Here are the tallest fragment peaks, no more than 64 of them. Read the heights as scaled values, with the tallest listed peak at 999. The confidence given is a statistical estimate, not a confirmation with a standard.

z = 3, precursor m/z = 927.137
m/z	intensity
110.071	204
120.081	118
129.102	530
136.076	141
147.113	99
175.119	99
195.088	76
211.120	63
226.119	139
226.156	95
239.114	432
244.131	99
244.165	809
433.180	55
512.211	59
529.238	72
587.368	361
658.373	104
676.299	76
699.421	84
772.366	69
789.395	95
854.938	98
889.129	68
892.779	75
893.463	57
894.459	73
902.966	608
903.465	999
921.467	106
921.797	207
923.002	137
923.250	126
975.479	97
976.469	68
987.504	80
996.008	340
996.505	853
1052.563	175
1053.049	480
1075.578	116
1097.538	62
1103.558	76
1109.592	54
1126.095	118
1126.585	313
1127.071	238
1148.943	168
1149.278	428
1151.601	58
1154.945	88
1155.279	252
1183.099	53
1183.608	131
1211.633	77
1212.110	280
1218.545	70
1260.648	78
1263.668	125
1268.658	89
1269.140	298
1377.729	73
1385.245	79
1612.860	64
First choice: DKNGNFIWPGYGDNMRVLDWILR
Assignment confidence: good, 90%
Mods: none
Molecular formula: C127H187N35O34S
Calculated monoisotopic mass: 2778.3700 Da
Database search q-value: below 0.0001
Protein: Phosphoenolpyruvate carboxykinase [GTP] (pckG, B2URF0)
Organism: Akkermansia muciniphila
Order taken from the database: D1-K2, P9-D13, N14-D19, W20-L22
Ion assignments:
120.081  imm F
136.076  imm Y
175.119  y_1
226.119  b_2-H2O
244.131  b_2
512.211  b_5-NH3
529.238  b_5
587.368  y_4
658.373  y_10++
676.299  b_6
772.366  b_7-NH3
789.395  b_7
894.459  y_15-NH3++
902.966  y_15++
903.465  y_15++ isotope
921.467  precursor-NH3+++
921.797  precursor-NH3+++ isotope
975.479  b_8
987.504  y_16-NH3++
996.008  y_16++
1052.563  y_17++
1126.095  y_18++
1183.099  y_19++
1183.608  y_19++ isotope
1211.633  y_20++
1268.658  y_21++

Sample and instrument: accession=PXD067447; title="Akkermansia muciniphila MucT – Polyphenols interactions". The sample comes from Akkermansia muciniphila ATCC BAA-835. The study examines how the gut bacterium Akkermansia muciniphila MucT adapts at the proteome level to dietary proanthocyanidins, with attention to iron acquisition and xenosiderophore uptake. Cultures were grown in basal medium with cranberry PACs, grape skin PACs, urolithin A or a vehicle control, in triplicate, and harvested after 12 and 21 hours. The proteins were cleaved with trypsin. Acquisition: HCD on Orbitrap Exploris 480.